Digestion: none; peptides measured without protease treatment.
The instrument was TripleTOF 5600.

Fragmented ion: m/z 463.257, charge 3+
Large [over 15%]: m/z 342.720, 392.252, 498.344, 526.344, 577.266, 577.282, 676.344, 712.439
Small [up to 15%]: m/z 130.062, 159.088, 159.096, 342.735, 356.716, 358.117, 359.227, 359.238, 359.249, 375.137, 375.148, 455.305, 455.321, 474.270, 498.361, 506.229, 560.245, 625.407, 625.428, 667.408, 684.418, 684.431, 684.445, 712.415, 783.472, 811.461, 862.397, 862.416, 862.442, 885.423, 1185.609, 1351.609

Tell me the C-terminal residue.
Alanine (A).

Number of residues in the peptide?
12 residues.

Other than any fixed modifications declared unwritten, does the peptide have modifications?
None to report.

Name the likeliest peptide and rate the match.
RKLGAWVCDRLA [0.99]

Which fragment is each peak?
| m/z | ion |
|---|---|
| 356.716 | b6^2+ |
| 359.238 | y3 |
| 455.305 | b4 |
| 474.270 | y4 |
| 526.344 | b5 |
| 560.245 | y5-17 |
| 577.282 | y5 |
| 676.344 | y6 |
| 684.431 | a6 |
| 712.415 | b6 |
| 862.416 | y7 |
| 1185.609 | b10 |